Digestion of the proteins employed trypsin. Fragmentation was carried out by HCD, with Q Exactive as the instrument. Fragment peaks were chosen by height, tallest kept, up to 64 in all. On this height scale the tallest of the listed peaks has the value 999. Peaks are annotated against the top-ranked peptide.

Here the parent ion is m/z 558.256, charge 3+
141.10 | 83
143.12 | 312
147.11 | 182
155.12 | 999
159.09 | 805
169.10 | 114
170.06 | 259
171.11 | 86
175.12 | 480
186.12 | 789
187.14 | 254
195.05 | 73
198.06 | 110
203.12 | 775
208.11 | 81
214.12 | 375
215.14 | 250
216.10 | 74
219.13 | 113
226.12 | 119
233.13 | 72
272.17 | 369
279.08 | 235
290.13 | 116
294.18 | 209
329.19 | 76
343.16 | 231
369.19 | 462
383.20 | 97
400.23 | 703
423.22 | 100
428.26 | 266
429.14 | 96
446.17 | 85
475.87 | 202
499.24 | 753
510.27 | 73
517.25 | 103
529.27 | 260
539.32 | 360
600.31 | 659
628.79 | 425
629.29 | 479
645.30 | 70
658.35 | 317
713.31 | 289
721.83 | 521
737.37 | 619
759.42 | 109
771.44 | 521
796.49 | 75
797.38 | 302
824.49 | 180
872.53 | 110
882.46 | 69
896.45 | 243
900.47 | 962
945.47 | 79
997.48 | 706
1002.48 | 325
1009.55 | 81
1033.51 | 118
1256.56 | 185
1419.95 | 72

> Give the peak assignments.
175.12 y1, 400.23 y3, 529.27 y4, 600.31 y5, 737.37 y6, 369.19 y6 2+, 997.48 y8, 499.24 y8 2+, 1256.56 y11, 628.79 y11 2+, 721.83 y12 2+, 383.20 y3-NH3, 713.31 y12-NH3 2+, 203.12 a2, 226.12 int. PQ, 446.17 int. WGSD, 159.09 imm. W, 629.29 y11 2+ isotope

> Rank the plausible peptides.
VMWGSDPYHAEPQR [firm, 99%]

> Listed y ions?
y1, y3, y4, y5, y6, y8, y11 and y12.

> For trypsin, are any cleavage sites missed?
There are none.

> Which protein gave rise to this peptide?
Proline-rich coiled-coil 2C (Prrc2c, A0ABK0LXS5), residues 797 to 810; the same sequence is also encoded elsewhere (other genes: 1).

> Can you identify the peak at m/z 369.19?
The peak at m/z 369.19 is assigned to y6 2+, which represents the last 6 residues (HAEPQR), charge 2+.